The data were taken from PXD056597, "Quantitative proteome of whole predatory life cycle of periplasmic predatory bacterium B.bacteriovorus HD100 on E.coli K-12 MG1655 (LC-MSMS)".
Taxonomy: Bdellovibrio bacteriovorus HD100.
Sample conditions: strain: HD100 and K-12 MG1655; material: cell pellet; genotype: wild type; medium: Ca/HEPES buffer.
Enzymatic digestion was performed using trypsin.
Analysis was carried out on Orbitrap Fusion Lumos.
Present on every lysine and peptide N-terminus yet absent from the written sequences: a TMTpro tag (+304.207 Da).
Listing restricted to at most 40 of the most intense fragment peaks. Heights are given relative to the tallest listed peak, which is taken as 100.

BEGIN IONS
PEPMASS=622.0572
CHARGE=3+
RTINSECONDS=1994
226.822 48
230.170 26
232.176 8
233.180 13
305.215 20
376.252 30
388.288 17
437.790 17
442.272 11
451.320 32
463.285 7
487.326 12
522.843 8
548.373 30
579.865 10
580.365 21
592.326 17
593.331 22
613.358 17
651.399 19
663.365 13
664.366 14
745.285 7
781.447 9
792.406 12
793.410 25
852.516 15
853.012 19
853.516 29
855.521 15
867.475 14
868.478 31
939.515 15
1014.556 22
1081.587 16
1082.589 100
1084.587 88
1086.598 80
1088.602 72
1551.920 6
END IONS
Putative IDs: {"HKVANSAPK": "probable, 90%"}
Modifications: only the fixed ones; Monoisotopic mass: 1863.1512 Da; Share of listed intensity explained: 14%; Backbone bonds with an ion: 7 of 8; Source protein: ABC-type Dipeptide transport protein, periplasmic (dppA, Q6MQU9); Location: 276-284; Organism: Bdellovibrio bacteriovorus; Stretches of unproven order: S6-A7
Identified fragments:
305.215 cleaved tag
437.790 b2++
442.272 b1
451.320 y1
487.326 b3++
522.843 b4++
548.373 y2
579.865 b5++